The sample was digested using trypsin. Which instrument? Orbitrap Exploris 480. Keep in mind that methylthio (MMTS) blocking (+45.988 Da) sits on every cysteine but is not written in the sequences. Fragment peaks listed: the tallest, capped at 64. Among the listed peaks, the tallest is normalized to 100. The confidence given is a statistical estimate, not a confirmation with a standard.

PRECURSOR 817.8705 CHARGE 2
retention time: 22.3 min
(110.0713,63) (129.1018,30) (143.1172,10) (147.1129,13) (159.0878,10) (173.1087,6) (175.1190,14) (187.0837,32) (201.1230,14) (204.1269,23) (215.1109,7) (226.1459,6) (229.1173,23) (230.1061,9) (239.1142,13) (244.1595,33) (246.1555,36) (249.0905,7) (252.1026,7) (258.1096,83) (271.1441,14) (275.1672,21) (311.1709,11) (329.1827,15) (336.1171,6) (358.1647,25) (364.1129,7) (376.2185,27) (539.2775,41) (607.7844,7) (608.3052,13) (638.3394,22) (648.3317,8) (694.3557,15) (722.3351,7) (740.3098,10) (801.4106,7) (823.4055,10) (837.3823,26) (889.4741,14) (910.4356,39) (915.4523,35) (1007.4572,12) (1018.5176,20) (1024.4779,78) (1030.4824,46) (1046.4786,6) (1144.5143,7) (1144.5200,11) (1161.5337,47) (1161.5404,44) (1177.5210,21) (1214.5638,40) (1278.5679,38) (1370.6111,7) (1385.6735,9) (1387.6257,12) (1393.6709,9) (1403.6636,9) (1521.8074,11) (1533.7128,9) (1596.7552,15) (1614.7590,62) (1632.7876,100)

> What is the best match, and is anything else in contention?
ADAVTM[+15.9949]DGGYVYTAGK, 0.99

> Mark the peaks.
129.1018 (y1-H2O) | 147.1129 (y1) | 258.1096 (b3) | 275.1672 (y3) | 376.2185 (y4) | 539.2775 (y5) | 638.3394 (y6) | 801.4106 (y7) | 915.4523 (y9) | 1030.4824 (y10) | 1177.5210 (y11) | 1214.5638 (y12-CH4SO) | 1278.5679 (y12)

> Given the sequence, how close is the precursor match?
By calculation the m/z is 817.8720, which means an error of -1.8 ppm.

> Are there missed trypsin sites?
Zero.

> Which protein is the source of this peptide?
Transferrin-like domain-containing protein (EOD39_7237, A0A662YXR3, Acipenser ruthenus), residues 396 to 411 (not unique: other genes encoding it, 5).

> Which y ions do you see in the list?
y1, y3, y4, y5, y6, y7, y9, y10, y11 and y12.